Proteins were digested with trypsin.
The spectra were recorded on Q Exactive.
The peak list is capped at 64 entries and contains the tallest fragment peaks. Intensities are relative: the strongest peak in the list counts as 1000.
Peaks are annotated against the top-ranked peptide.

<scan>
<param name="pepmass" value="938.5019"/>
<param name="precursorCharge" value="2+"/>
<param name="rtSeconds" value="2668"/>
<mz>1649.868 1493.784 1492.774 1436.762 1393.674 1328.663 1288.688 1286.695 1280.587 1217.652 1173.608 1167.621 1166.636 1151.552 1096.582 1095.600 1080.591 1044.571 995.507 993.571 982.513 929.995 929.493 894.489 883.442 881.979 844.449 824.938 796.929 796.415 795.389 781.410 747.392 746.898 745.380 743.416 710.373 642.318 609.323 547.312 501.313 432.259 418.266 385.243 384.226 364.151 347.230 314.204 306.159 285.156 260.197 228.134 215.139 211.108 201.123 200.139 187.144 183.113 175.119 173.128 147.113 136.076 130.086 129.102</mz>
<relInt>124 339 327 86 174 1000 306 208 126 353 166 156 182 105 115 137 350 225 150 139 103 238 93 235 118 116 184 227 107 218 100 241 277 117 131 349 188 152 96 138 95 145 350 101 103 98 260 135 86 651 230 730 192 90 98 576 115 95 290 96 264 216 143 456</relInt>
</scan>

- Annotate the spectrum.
  * 147.113 = y1 +K
* 260.197 = y2 +L
* 347.230 = y3 +S
* 418.266 = y4 +A
* 547.312 = y5 +E
* 710.373 = y6 +Y
* 781.410 = y7 +A
* 894.489 = y8 +I
* 993.571 = y9 +V
* 1080.591 = y10 +S
* 1217.652 = y11 +H
* 609.323 = y11^2
* 1288.688 = y12 +A
* 1492.774 = y14 +GF
* 746.898 = y14^2
* 824.938 = y16^2 +GV
* 228.134 = b2 +NL
* 285.156 = b3 +G
* 384.226 = b4 +V
* 796.415 = b8
* 883.442 = b9 +S
* 982.513 = b10 +V
* 1095.600 = b11 +I
* 1166.636 = b12 +A
* 129.102 = y1-18
* 130.086 = y1-17
* 211.108 = b2-17
* 642.318 = b7-17
* 200.139 = a2
* 929.493 = parent-18^2
* 929.995 = parent-17^2
* 173.128 = SL-28 internal
* 183.113 = SL-18 internal
* 201.123 = SL internal
* 364.151 = AYE internal
* 136.076 = imm(Y)
* 1493.784 = y14 isotope

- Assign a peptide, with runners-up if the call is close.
  NLGVGFAHSVIAYEASLK [0.99]
Likely also present: TLVAVLENYQQADGSIR, 2+, precursor 938.99. Ions: y1 175.119, b2 215.139, b4 385.243, y4 432.259, y10 1151.552, y11 1280.587, y12 1393.674